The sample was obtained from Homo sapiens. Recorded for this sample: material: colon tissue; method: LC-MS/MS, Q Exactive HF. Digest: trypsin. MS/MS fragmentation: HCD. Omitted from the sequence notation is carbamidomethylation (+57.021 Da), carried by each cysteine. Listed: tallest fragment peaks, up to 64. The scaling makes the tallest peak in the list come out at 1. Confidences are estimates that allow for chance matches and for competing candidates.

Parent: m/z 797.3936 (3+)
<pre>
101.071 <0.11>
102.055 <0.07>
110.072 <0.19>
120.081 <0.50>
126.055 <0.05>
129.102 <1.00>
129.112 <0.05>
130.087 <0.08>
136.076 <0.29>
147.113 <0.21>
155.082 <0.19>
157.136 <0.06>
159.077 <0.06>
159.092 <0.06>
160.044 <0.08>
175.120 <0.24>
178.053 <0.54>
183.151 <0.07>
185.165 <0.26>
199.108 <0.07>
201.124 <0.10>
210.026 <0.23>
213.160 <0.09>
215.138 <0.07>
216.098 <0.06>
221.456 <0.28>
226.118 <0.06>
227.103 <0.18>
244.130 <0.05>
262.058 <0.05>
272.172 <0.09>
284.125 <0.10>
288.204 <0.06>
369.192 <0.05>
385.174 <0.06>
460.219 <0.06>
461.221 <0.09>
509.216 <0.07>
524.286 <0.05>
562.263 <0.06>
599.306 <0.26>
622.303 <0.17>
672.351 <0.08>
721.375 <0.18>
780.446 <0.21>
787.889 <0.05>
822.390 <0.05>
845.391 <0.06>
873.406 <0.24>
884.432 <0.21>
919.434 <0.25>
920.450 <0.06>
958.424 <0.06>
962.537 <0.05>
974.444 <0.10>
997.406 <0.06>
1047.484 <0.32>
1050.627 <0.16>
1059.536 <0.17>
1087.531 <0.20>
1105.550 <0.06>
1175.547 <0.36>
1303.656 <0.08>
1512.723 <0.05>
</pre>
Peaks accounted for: 101.071 is imm. Q, 102.055 is imm. E, 129.112 is a1, 136.076 is imm. Y, 175.120 is y1, 509.216 is y4, 599.306 is b10-H2O++, 622.303 is y5, 672.351 is b11++, 721.375 is y6, 873.406 is b7, 884.432 is y7, 974.444 is b8, 1047.484 is y8, 1059.536 is a9, 1087.531 is b9, 1175.547 is y9, 1303.656 is y10
Best hit: REEETLDTIKQYYVLCSSR - 0.99
Molecular formula: C102H164N28O36S
Bonds covered: 10 of 18
Observed mass: 2389.159 Da
Order not shown by the fragments: R1-D7, C16-S18